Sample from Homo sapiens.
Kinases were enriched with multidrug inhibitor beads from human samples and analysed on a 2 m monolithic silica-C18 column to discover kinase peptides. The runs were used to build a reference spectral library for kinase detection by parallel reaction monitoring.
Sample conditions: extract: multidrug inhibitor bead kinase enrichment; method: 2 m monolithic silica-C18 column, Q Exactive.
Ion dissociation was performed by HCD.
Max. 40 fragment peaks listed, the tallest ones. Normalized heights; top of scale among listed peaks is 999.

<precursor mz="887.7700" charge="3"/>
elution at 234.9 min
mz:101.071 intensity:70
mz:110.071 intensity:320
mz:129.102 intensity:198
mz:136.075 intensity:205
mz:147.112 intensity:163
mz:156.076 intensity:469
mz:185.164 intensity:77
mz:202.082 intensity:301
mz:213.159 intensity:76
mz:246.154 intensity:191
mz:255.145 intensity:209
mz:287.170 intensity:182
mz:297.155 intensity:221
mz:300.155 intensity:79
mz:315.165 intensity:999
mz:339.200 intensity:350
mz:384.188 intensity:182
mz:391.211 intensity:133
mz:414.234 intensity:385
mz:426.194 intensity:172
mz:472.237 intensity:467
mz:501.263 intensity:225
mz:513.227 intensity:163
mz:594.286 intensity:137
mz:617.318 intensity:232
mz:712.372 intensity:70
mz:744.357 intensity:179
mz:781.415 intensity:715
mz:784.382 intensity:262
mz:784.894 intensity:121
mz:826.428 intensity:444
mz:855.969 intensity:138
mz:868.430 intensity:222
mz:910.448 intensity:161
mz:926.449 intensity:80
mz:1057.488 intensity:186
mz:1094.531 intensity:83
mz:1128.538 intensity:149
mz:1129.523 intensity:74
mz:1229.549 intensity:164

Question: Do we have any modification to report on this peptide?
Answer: Yes. Reportable: oxidation on M17.

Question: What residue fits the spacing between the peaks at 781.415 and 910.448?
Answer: The gap amounts to 129.033; the matching residue is glutamate (E) at residue mass 129.043.

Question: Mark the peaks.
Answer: [(156.076, "y1 +H"), (255.145, "y2 +V"), (781.415, "y7"), (391.211, "y7(2+)"), (910.448, "y8 +E"), (1057.488, "y9 +M[Oxidation]"), (1128.538, "y10 +A"), (784.382, "y14(2+)"), (868.430, "y16(2+) +PA"), (202.082, "b2 +NS"), (315.165, "b3 +L"), (414.234, "b4 +V"), (501.263, "b5 +S"), (926.449, "b9"), (1094.531, "b11 +PA"), (297.155, "b3-18"), (287.170, "a3"), (185.164, "int LV-28"), (213.159, "int LV"), (339.200, "int PLQ"), (426.194, "int PAQE"), (594.286, "int PAQEPA"), (101.071, "immonium Q"), (110.071, "immonium H")]

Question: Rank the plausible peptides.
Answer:
#1 NSLVSPAQEPAPLQTAM[Oxidation]EPQTTVVH 0.90